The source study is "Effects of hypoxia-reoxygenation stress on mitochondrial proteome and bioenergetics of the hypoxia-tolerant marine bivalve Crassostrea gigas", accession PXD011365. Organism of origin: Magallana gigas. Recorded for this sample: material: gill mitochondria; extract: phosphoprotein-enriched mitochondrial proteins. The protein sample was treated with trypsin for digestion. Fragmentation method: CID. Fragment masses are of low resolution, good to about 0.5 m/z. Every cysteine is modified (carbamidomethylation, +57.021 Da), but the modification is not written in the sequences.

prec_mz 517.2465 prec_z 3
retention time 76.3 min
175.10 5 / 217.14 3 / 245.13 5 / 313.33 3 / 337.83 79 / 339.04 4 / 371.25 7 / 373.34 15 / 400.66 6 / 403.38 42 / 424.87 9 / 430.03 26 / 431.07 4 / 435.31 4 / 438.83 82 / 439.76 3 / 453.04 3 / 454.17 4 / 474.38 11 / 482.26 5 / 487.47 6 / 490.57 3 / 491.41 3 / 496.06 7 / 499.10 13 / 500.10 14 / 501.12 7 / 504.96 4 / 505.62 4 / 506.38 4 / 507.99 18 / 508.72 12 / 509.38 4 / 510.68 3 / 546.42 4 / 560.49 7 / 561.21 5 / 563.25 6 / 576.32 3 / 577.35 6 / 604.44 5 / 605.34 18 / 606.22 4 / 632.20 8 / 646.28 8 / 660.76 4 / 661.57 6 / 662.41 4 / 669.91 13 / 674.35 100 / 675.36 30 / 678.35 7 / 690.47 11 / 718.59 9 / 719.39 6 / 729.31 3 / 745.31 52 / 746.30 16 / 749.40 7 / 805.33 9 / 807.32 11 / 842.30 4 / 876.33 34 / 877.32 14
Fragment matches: 175.10 y1+, 337.83 y6++, 373.34 b7++, 403.38 y7++, 438.83 b8++, 577.35 y5+, 604.44 y11++, 646.28 b6+, 674.35 y6+, 675.36 y6+ 13C, 745.31 b7+, 746.30 b7+ 13C, 805.33 y7+, 876.33 b8+, 877.32 b8+ 13C
Match: REGGDMVMPFPSAR, 0.99
Error: -0.0 ppm | Neutral mass: 1548.718 Da